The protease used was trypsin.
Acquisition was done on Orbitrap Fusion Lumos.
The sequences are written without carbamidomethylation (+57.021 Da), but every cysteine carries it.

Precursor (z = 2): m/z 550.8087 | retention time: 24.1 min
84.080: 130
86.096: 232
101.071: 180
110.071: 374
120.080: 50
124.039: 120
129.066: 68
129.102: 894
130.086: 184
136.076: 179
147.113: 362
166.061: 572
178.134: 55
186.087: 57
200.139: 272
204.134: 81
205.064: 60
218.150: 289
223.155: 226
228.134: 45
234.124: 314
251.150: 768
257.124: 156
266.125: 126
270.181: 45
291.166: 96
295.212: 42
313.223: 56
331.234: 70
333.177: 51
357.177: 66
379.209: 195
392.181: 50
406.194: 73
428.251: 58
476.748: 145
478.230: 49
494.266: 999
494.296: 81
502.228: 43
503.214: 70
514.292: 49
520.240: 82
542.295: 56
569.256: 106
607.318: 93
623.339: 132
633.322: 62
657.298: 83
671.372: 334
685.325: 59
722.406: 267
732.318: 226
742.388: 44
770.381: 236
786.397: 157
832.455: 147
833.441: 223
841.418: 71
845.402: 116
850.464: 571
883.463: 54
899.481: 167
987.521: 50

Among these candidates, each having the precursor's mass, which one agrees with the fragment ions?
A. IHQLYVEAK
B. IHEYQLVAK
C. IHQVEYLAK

C (IHQVEYLAK). b and y ions that find a matching peak: 9 for A, 7 for B and 14 for C.

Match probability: 99%
Assigned peaks:
- imm K-NH3, 84.080
- imm L/I, 86.096
- imm Q, 101.071
- imm H, 110.071
- y1-H2O, 129.102
- y1-NH3, 130.086
- imm Y, 136.076
- y1, 147.113
- y2, 218.150
- a2, 223.155
- int(QV), 228.134
- b2, 251.150
- int(HQ), 266.125
- y3, 331.234
- int(QVE), 357.177
- b3, 379.209
- int(VEY), 392.181
- int(EYL), 406.194
- y8++, 494.266
- y4, 494.296
- int(QVEY), 520.240
- precursor-NH3++, 542.295
- b5, 607.318
- y5, 623.339
- y6, 722.406
- a6, 742.388
- b6, 770.381
- y7-H2O, 832.455
- y7-NH3, 833.441
- y7, 850.464
- b7, 883.463
- y8, 987.521
Further peaks fit a co-eluting peptide: AKIDPLQEGK, charge 2, m/z 549.81; its peaks: b2 200.139, y2 204.134, b3 313.223, y3 333.177, b4 428.251, y6 671.372, y7 786.397, y8 899.481